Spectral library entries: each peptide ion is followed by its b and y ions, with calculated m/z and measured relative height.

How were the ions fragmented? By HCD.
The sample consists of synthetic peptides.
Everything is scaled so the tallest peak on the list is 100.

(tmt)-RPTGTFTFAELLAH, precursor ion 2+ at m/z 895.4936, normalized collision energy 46
1. 156.077 100 <y1>
2. 227.114 22 <y2>
3. 340.198 2 <y3>
4. 386.271 14 <b1>
5. 495.782 24 <b7++>
6. 569.316 19 <b8++>
7. 604.835 12 <b9++>
8. 669.356 6 <b10++>
9. 742.441 1 <b5>
10. 889.509 2 <b6>
11. 990.557 6 <b7>
12. 1137.625 3 <b8>
13. 1208.662 2 <b9>
14. 1337.705 5 <b10>

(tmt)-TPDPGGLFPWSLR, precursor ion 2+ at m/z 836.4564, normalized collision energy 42
1. 175.119 41 <y1>
2. 288.203 8 <y2>
3. 331.218 66 <b1>
4. 375.235 7 <y3>
5. 403.221 1 <y6++>
6. 543.298 65 <b3>
7. 561.314 2 <y4>
8. 640.350 2 <b4>
9. 658.367 22 <y5>
10. 697.372 1 <b5>
11. 754.393 15 <b6>
12. 805.436 6 <y6>
13. 867.477 10 <b7>
14. 918.520 2 <y7>
15. 975.541 4 <y8>
16. 1014.546 5 <b8>
17. 1032.562 6 <y9>
18. 1111.599 5 <b9>
19. 1129.615 100 <y10>
20. 1341.695 3 <y12>

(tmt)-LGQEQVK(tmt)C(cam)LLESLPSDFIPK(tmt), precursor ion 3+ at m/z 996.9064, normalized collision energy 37
1. 343.254 7 <b1>
2. 376.276 7 <y1>
3. 400.276 2 <b2>
4. 473.328 100 <y2>
5. 528.334 3 <b3>
6. 586.413 6 <y3>
7. 621.385 6 <b7++>
8. 657.377 4 <b4>
9. 701.400 11 <b8++>
10. 733.481 7 <y4>
11. 757.942 13 <b9++>
12. 785.435 4 <b5>
13. 814.484 13 <b10++>
14. 848.508 2 <y5>
15. 879.005 20 <b11++>
16. 884.504 3 <b6>
17. 922.521 22 <b12++>
18. 935.540 2 <y6>
19. 979.063 7 <b13++>
20. 1032.593 13 <y7>
21. 1128.619 5 <b16++>
22. 1202.153 2 <b17++>
23. 1232.709 1 <y9>
24. 1258.695 1 <b18++>

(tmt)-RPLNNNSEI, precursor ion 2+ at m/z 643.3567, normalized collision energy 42
1. 132.102 22 <y1>
2. 355.729 22 <b4++>
3. 386.271 48 <b1>
4. 412.751 56 <b5++>
5. 469.772 100 <b6++>
6. 483.324 3 <b2>
7. 513.288 40 <b7++>
8. 577.809 28 <b8++>
9. 596.408 9 <b3>
10. 710.451 18 <b4>
11. 824.494 27 <b5>
12. 900.442 4 <y8>
13. 938.537 17 <b6>
14. 1025.569 5 <b7>
15. 1154.612 4 <b8>

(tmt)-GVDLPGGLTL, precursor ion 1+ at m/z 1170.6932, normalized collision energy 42
1. 233.150 2 <y2>
2. 287.192 19 <b1>
3. 386.260 12 <b2>
4. 501.287 100 <b3>
5. 614.371 6 <b4>
6. 768.445 1 <b6>
7. 825.467 2 <b7>

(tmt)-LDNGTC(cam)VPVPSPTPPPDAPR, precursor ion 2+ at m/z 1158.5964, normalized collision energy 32
1. 175.119 8 <y1>
2. 272.172 7 <y2>
3. 343.209 100 <y3>
4. 343.254 14 <b1>
5. 458.281 34 <b2>
6. 555.289 6 <y5>
7. 572.324 12 <b3>
8. 629.346 6 <b4>
9. 652.341 6 <y6>
10. 730.393 14 <b5>
11. 749.394 56 <y7>
12. 890.424 42 <b6>
13. 947.495 14 <y9>
14. 989.492 68 <b7>
15. 1034.526 6 <y10>
16. 1086.545 9 <b8>
17. 1131.579 47 <y11>
18. 1185.614 43 <b9>
19. 1327.700 48 <y13>
20. 1369.698 6 <b11>
21. 1567.799 5 <b13>

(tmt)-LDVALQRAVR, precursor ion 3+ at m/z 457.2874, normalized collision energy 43
1. 175.119 46 <y1>
2. 251.166 1 <y4++>
3. 274.187 5 <y2>
4. 315.196 2 <y5++>
5. 343.254 12 <b1>
6. 345.224 15 <y3>
7. 371.738 2 <y6++>
8. 407.256 3 <y7++>
9. 456.791 23 <y8++>
10. 458.281 100 <b2>
11. 501.326 1 <y4>
12. 513.319 6 <b7++>
13. 514.304 5 <y9++>
14. 548.837 2 <b8++>
15. 557.350 42 <b3>
16. 598.372 3 <b9++>
17. 628.387 28 <b4>
18. 629.384 18 <y5>
19. 741.471 4 <b5>
20. 742.468 3 <y6>
21. 813.505 2 <y7>

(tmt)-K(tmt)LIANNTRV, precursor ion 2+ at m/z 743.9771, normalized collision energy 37
1. 274.187 17 <y2>
2. 375.235 17 <y3>
3. 442.820 27 <b4++>
4. 489.278 14 <y4>
5. 499.842 44 <b5++>
6. 556.863 68 <b6++>
7. 587.428 100 <b1>
8. 603.321 16 <y5>
9. 607.387 57 <b7++>
10. 674.358 31 <y6>
11. 685.438 70 <b8++>
12. 700.512 54 <b2>
13. 787.442 27 <y7>
14. 813.596 40 <b3>
15. 884.633 18 <b4>
16. 900.526 52 <y8>
17. 998.676 24 <b5>
18. 1213.767 18 <b7>

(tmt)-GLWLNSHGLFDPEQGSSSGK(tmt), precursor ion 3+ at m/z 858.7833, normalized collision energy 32
1. 287.192 1 <b1>
2. 376.276 6 <y1>
3. 400.276 3 <b2>
4. 433.297 11 <y2>
5. 440.240 2 <y7++>
6. 519.290 13 <b7++>
7. 520.329 9 <y3>
8. 547.801 59 <b8++>
9. 553.288 18 <y9++>
10. 586.355 7 <b3>
11. 604.343 38 <b9++>
12. 607.361 14 <y4>
13. 610.801 2 <y10++>
14. 677.877 15 <b10++>
15. 694.393 12 <y5>
16. 699.439 10 <b4>
17. 735.391 100 <b11++>
18. 751.415 34 <y6>
19. 769.388 2 <y13++>
20. 783.917 2 <b12++>
21. 813.482 11 <b5>
22. 848.438 10 <b13++>
23. 879.473 12 <y7>
24. 900.514 16 <b6>
25. 912.468 4 <b14++>
26. 940.978 2 <b15++>
27. 984.494 2 <b16++>
28. 1008.516 5 <y8>
29. 1037.573 5 <b7>
30. 1094.594 2 <b8>
31. 1105.569 53 <y9>
32. 1207.678 2 <b9>
33. 1220.596 9 <y10>
34. 1367.664 5 <y11>
35. 1469.774 8 <b11>

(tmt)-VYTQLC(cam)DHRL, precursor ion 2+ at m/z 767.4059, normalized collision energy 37
1. 288.203 4 <y2>
2. 329.239 24 <b1>
3. 425.262 100 <y3>
4. 492.302 12 <b2>
5. 540.289 1 <y4>
6. 593.350 9 <b3>
7. 623.808 3 <b8++>
8. 700.320 3 <y5>
9. 701.859 8 <b9++>
10. 721.408 14 <b4>
11. 813.404 2 <y6>
12. 834.492 8 <b5>
13. 994.523 3 <b6>
14. 1042.510 5 <y8>
15. 1109.550 33 <b7>
16. 1205.573 12 <y9>
17. 1246.609 3 <b8>

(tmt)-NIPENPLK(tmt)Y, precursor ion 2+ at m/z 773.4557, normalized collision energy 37
1. 344.213 100 <b1>
2. 457.297 53 <b2>
3. 539.339 20 <y2>
4. 554.350 1 <b3>
5. 652.423 3 <y3>
6. 682.919 6 <b8++>
7. 683.393 17 <b4>
8. 749.476 37 <y4>
9. 797.435 18 <b5>
10. 863.519 12 <y5>
11. 894.488 2 <b6>
12. 992.561 4 <y6>
13. 1007.572 3 <b7>
14. 1089.614 34 <y7>
15. 1202.698 3 <y8>